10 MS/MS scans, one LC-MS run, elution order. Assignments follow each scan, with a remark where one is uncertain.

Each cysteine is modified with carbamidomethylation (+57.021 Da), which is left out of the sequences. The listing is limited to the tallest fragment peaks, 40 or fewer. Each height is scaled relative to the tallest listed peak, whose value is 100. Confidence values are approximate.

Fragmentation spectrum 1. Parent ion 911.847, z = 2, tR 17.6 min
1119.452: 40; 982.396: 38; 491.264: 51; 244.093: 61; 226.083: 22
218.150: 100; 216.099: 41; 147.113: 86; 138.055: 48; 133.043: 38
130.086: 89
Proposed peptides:
1) NEDNACHCSEDCLAK [90%]
Elemental formula: C68H107N23O30S3; Protein match: Autotaxin (ENPP2, A0A3Q2HYR4); Protein positions: 184-198; Measured neutral mass: 1821.679 Da
Peak assignments:
1119.452: 40 "y9"; 982.396: 38 "y8"; 491.264: 51 "y4"; 244.093: 61 "b2"; 226.083: 22 "b2-H2O"
218.150: 100 "y2"; 216.099: 41 "a2"; 147.113: 86 "y1"; 138.055: 48 "?"; 133.043: 38 "C(cam) immonium"
130.086: 89 "y1-NH3"

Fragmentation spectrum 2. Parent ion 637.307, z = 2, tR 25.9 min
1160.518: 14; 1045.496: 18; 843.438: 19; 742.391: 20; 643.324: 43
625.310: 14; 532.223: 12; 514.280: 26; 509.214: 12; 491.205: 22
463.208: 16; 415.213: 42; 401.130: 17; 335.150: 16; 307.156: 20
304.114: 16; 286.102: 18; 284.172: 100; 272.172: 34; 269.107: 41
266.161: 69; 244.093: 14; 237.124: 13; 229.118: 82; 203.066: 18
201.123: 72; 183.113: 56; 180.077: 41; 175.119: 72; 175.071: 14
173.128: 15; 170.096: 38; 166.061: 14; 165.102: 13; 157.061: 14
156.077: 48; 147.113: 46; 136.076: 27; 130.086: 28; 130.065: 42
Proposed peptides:
1) LDSDTVEVMHK [99%]
Elemental formula: C53H88N14O20S; Protein match: Stromelysin-1 (MMP3, Q28397); Protein positions: 79-89; Measured neutral mass: 1272.599 Da
Peak assignments:
1160.518: 14 "y10"; 1045.496: 18 "y9"; 843.438: 19 "y7"; 742.391: 20 "y6"; 643.324: 43 "y5"
625.310: 14 "y5-H2O"; 532.223: 12 "b5"; 514.280: 26 "y4"; 509.214: 12 "?"; 491.205: 22 "?"
463.208: 16 "?"; 415.213: 42 "y3"; 401.130: 17 "?"; 335.150: 16 "?"; 307.156: 20 "?"
304.114: 16 "internal SDT"; 286.102: 18 "internal SDT-H2O"; 284.172: 100 "y2"; 272.172: 34 "?"; 269.107: 41 "internal MH"
266.161: 69 "y2-H2O"; 244.093: 14 "?"; 237.124: 13 "?"; 229.118: 82 "b2"; 203.066: 18 "internal DS"
201.123: 72 "a2"; 183.113: 56 "?"; 180.077: 41 "?"; 175.119: 72 "?"; 175.071: 14 "internal DS-CO"
173.128: 15 "?"; 170.096: 38 "?"; 166.061: 14 "?"; 165.102: 13 "?"; 157.061: 14 "?"
156.077: 48 "?"; 147.113: 46 "y1"; 136.076: 27 "?"; 130.086: 28 "y1-NH3"; 130.065: 42 "?"

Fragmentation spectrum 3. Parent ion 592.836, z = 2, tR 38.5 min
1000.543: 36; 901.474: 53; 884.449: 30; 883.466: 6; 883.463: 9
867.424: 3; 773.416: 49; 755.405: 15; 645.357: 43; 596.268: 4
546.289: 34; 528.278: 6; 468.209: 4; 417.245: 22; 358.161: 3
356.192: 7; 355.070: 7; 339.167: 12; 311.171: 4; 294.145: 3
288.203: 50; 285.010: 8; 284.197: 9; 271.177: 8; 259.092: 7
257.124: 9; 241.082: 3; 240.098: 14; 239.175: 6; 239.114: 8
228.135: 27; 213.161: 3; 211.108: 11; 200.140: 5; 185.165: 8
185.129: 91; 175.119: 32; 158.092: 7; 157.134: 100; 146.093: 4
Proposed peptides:
1) ALVQQVEELR [99%]
Elemental formula: C51H89N15O17; Protein match: Apolipoprotein A-IV (APOA4, F6RZ27); Protein positions: 320-329; Measured neutral mass: 1183.657 Da
Peak assignments:
1000.543: 36 "y8"; 901.474: 53 "y7"; 884.449: 30 "y7-NH3"; 883.466: 6 "?"; 883.463: 9 "y7-H2O"
867.424: 3 "?"; 773.416: 49 "y6"; 755.405: 15 "y6-H2O"; 645.357: 43 "y5"; 596.268: 4 "?"
546.289: 34 "y4"; 528.278: 6 "y4-H2O"; 468.209: 4 "?"; 417.245: 22 "y3"; 358.161: 3 "internal VEE"
356.192: 7 "internal VQQ"; 355.070: 7 "?"; 339.167: 12 "?"; 311.171: 4 "?"; 294.145: 3 "?"
288.203: 50 "y2"; 285.010: 8 "?"; 284.197: 9 "b3"; 271.177: 8 "y2-NH3"; 259.092: 7 "internal EE"
257.124: 9 "internal QQ"; 241.082: 3 "internal EE-H2O"; 240.098: 14 "?"; 239.175: 6 "?"; 239.114: 8 "?"
228.135: 27 "internal VQ"; 213.161: 3 "internal LV"; 211.108: 11 "?"; 200.140: 5 "internal VQ-CO"; 185.165: 8 "internal LV-CO"
185.129: 91 "b2"; 175.119: 32 "y1"; 158.092: 7 "y1-NH3"; 157.134: 100 "a2"; 146.093: 4 "?"

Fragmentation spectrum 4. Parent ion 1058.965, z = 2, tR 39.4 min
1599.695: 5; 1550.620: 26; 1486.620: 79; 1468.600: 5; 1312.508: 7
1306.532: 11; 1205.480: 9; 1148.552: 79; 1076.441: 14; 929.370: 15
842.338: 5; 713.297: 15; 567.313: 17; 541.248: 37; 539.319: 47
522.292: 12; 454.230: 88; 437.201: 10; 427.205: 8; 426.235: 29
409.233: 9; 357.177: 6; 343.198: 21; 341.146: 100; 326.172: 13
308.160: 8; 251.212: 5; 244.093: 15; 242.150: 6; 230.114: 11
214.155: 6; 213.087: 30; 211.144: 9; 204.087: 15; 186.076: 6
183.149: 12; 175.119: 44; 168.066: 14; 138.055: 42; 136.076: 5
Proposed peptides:
1) LPDQLPM(+15.99)TEFSEGDNHDR [99%]
Elemental formula: C88H133N25O34S; Protein match: Clusterin (CLU, Q29482); Protein positions: 265-282; Measured neutral mass: 2115.915 Da
Peak assignments:
1599.695: 5 "y14-CH4SO"; 1550.620: 26 "y13"; 1486.620: 79 "y13-CH4SO"; 1468.600: 5 "?"; 1312.508: 7 "?"
1306.532: 11 "y11"; 1205.480: 9 "y10"; 1148.552: 79 "?"; 1076.441: 14 "y9"; 929.370: 15 "y8"
842.338: 5 "y7"; 713.297: 15 "y6"; 567.313: 17 "b5"; 541.248: 37 "y4"; 539.319: 47 "a5"
522.292: 12 "?"; 454.230: 88 "b4"; 437.201: 10 "b4-NH3"; 427.205: 8 "y3"; 426.235: 29 "a4"
409.233: 9 "?"; 357.177: 6 "internal DQL"; 343.198: 21 "?"; 341.146: 100 "internal PDQ"; 326.172: 13 "b3"
308.160: 8 "b3-H2O"; 251.212: 5 "?"; 244.093: 15 "?"; 242.150: 6 "?"; 230.114: 11 "?"
214.155: 6 "?"; 213.087: 30 "?"; 211.144: 9 "b2"; 204.087: 15 "?"; 186.076: 6 "?"
183.149: 12 "a2"; 175.119: 44 "y1"; 168.066: 14 "?"; 138.055: 42 "?"; 136.076: 5 "?"

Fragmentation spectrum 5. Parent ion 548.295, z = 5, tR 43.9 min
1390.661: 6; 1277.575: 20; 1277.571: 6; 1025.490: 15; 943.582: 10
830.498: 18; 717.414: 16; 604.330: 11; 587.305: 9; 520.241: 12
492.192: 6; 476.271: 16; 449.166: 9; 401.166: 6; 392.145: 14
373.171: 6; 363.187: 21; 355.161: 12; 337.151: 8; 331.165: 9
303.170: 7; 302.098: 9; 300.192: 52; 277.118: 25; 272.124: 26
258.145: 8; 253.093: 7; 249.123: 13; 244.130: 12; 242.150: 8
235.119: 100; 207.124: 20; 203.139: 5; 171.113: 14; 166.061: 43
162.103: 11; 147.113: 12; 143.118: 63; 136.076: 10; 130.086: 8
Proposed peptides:
1) AVPHPESRPETIDHDLLLLQLSEK [90%]
Elemental formula: C121H197N33O39; Protein match: Complement factor D (A0A3Q2LBP6); Protein positions: 260-283; Measured neutral mass: 2736.439 Da
Peak assignments:
1390.661: 6 "?"; 1277.575: 20 "?"; 1277.571: 6 "?"; 1025.490: 15 "?"; 943.582: 10 "y8"
830.498: 18 "y7"; 717.414: 16 "y6"; 604.330: 11 "y5"; 587.305: 9 "y5-NH3"; 520.241: 12 "?"
492.192: 6 "?"; 476.271: 16 "y4"; 449.166: 9 "?"; 401.166: 6 "?"; 392.145: 14 "?"
373.171: 6 "?"; 363.187: 21 "y3"; 355.161: 12 "?"; 337.151: 8 "?"; 331.165: 9 "?"
303.170: 7 "?"; 302.098: 9 "?"; 300.192: 52 "?"; 277.118: 25 "?"; 272.124: 26 "?"
258.145: 8 "y2-H2O"; 253.093: 7 "?"; 249.123: 13 "?"; 244.130: 12 "?"; 242.150: 8 "?"
235.119: 100 "?"; 207.124: 20 "?"; 203.139: 5 "?"; 171.113: 14 "b2"; 166.061: 43 "?"
162.103: 11 "?"; 147.113: 12 "y1"; 143.118: 63 "a2"; 136.076: 10 "?"; 130.086: 8 "y1-NH3"

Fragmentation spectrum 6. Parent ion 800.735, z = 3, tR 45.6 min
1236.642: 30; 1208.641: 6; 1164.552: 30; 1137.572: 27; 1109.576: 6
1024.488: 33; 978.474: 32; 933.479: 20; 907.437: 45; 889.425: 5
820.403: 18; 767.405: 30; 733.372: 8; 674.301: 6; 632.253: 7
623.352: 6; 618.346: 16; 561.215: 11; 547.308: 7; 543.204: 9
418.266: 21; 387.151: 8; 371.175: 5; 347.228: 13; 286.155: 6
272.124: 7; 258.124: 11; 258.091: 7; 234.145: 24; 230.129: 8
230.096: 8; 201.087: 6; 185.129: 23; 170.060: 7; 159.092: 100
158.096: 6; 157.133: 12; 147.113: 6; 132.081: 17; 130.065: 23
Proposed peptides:
1) LAVTTHGSPCLVWASSDAEALSK [99%]
Elemental formula: C104H166N28O35S; Protein match: Prothrombin (F2, F7BFJ1); Protein positions: 225-247; Measured neutral mass: 2399.183 Da
Peak assignments:
1236.642: 30 "b12"; 1208.641: 6 "a12"; 1164.552: 30 "y11"; 1137.572: 27 "b11"; 1109.576: 6 "a11"
1024.488: 33 "b10"; 978.474: 32 "y10"; 933.479: 20 "?"; 907.437: 45 "y9"; 889.425: 5 "y17++"
820.403: 18 "y8"; 767.405: 30 "b8"; 733.372: 8 "y7"; 674.301: 6 "?"; 632.253: 7 "?"
623.352: 6 "b6"; 618.346: 16 "y6"; 561.215: 11 "?"; 547.308: 7 "y5"; 543.204: 9 "?"
418.266: 21 "y4"; 387.151: 8 "internal DAEA"; 371.175: 5 "internal PCL"; 347.228: 13 "y3"; 286.155: 6 "internal VW"
272.124: 7 "internal AEA"; 258.124: 11 "internal WA"; 258.091: 7 "internal PC"; 234.145: 24 "y2"; 230.129: 8 "internal WA-CO"
230.096: 8 "internal PC-CO"; 201.087: 6 "internal AE"; 185.129: 23 "b2"; 170.060: 7 "?"; 159.092: 100 "W immonium"
158.096: 6 "?"; 157.133: 12 "a2"; 147.113: 6 "y1"; 132.081: 17 "?"; 130.065: 23 "?"

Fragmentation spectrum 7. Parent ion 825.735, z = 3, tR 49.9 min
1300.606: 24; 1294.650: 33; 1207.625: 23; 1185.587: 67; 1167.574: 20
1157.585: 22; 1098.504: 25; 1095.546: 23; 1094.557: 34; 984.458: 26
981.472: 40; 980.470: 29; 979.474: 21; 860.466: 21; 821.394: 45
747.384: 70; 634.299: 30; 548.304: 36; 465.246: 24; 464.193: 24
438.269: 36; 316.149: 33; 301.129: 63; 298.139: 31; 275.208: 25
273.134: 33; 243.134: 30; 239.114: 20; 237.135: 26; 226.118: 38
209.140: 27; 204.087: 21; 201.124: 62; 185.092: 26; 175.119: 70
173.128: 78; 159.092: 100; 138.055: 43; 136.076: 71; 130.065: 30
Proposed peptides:
1) HYYIGIIETTWNYASDSGEKK [99%]
Elemental formula: C113H163N27O36; Protein match: Ceruloplasmin (CP, F6PQ46); Protein positions: 22-42; Measured neutral mass: 2474.183 Da
Peak assignments:
1300.606: 24 "?"; 1294.650: 33 "?"; 1207.625: 23 "?"; 1185.587: 67 "?"; 1167.574: 20 "?"
1157.585: 22 "?"; 1098.504: 25 "y10"; 1095.546: 23 "?"; 1094.557: 34 "?"; 984.458: 26 "y9"
981.472: 40 "?"; 980.470: 29 "?"; 979.474: 21 "?"; 860.466: 21 "b7"; 821.394: 45 "y8"
747.384: 70 "b6"; 634.299: 30 "b5"; 548.304: 36 "y5"; 465.246: 24 "?"; 464.193: 24 "b3"
438.269: 36 "?"; 316.149: 33 "?"; 301.129: 63 "b2"; 298.139: 31 "?"; 275.208: 25 "y2"
273.134: 33 "a2"; 243.134: 30 "?"; 239.114: 20 "?"; 237.135: 26 "?"; 226.118: 38 "?"
209.140: 27 "?"; 204.087: 21 "?"; 201.124: 62 "?"; 185.092: 26 "?"; 175.119: 70 "?"
173.128: 78 "?"; 159.092: 100 "W immonium"; 138.055: 43 "?"; 136.076: 71 "Y immonium"; 130.065: 30 "?"

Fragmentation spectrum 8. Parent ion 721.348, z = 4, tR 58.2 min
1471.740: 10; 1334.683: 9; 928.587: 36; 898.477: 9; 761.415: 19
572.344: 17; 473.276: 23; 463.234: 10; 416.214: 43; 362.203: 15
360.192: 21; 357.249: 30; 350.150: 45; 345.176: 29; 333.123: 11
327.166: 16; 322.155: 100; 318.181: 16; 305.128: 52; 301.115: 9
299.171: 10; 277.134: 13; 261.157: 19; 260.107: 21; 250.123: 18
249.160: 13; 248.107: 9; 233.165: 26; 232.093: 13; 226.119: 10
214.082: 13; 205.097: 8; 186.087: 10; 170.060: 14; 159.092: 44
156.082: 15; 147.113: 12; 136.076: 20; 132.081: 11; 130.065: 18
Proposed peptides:
1) WYLFGMGNEVDVHAAFFHGQTLTNK [90%]
Elemental formula: C134H188N34O36S; Protein match: Ceruloplasmin (CP, F6PQ46); Protein positions: 282-306; Measured neutral mass: 2881.363 Da
Peak assignments:
1471.740: 10 "y13"; 1334.683: 9 "y12"; 928.587: 36 "?"; 898.477: 9 "y8"; 761.415: 19 "y7"
572.344: 17 "?"; 473.276: 23 "?"; 463.234: 10 "b3"; 416.214: 43 "?"; 362.203: 15 "y3"
360.192: 21 "?"; 357.249: 30 "?"; 350.150: 45 "b2"; 345.176: 29 "y3-NH3"; 333.123: 11 "?"
327.166: 16 "?"; 322.155: 100 "a2"; 318.181: 16 "internal LFG"; 305.128: 52 "?"; 301.115: 9 "internal GNE"
299.171: 10 "?"; 277.134: 13 "?"; 261.157: 19 "y2"; 260.107: 21 "?"; 250.123: 18 "?"
249.160: 13 "?"; 248.107: 9 "?"; 233.165: 26 "?"; 232.093: 13 "?"; 226.119: 10 "?"
214.082: 13 "?"; 205.097: 8 "internal FG"; 186.087: 10 "internal GQ"; 170.060: 14 "?"; 159.092: 44 "W immonium"
156.082: 15 "?"; 147.113: 12 "y1"; 136.076: 20 "Y immonium"; 132.081: 11 "?"; 130.065: 18 "?"

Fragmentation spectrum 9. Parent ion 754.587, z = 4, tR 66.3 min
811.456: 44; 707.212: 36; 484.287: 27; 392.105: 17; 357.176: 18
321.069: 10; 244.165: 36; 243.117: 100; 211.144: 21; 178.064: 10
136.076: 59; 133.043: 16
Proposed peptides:
1) CCAEADPPACYATVFDQFTPLVEEPK [60%]
Measured neutral mass: 3014.319 Da
Peak assignments:
811.456: 44 "y7"; 707.212: 36 "b6"; 484.287: 27 "?"; 392.105: 17 "b3"; 357.176: 18 "?"
321.069: 10 "b2"; 244.165: 36 "y2"; 243.117: 100 "y4-NH3++"; 211.144: 21 "internal PL"; 178.064: 10 "?"
136.076: 59 "Y immonium"; 133.043: 16 "a1"

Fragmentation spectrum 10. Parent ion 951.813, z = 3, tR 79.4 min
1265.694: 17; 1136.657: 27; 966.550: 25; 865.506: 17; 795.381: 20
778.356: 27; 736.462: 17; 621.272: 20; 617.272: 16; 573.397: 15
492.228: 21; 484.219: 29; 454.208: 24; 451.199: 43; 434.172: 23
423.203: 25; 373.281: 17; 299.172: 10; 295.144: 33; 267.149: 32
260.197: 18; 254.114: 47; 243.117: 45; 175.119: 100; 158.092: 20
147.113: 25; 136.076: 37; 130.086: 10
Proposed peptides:
1) YGGGFYSTQDTINAIEGLTEYSLLIK [90%]
Elemental formula: C130H197N29O43; Protein match: Complement C5 (C5, A0A9L0RMF3); Protein positions: 1280-1305; Measured neutral mass: 2852.417 Da
Peak assignments:
1265.694: 17 "y11"; 1136.657: 27 "y10"; 966.550: 25 "y8"; 865.506: 17 "y7"; 795.381: 20 "?"
778.356: 27 "?"; 736.462: 17 "y6"; 621.272: 20 "?"; 617.272: 16 "?"; 573.397: 15 "y5"
492.228: 21 "?"; 484.219: 29 "?"; 454.208: 24 "?"; 451.199: 43 "?"; 434.172: 23 "?"
423.203: 25 "?"; 373.281: 17 "y3"; 299.172: 10 "internal INA"; 295.144: 33 "?"; 267.149: 32 "?"
260.197: 18 "y2"; 254.114: 47 "?"; 243.117: 45 "?"; 175.119: 100 "?"; 158.092: 20 "?"
147.113: 25 "y1"; 136.076: 37 "Y immonium"; 130.086: 10 "y1-NH3"

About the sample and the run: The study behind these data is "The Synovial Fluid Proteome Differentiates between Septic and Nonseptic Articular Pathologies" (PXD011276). Sample from Equus caballus. Synovial fluid treated with hyaluronidase, low-abundance proteins enriched with ProteoMiner beads, on-bead trypsin digestion with RapiGest; nano-LC C18 2 h gradient, Q Exactive HF positive DDA top12 HCD; Progenesis QI label-free quantification. Recorded for this sample: material: synovial fluid; health: osteochondrosis; extract: ProteoMiner low-abundance protein enrichment, on-bead tryptic digest. The digesting enzyme was trypsin.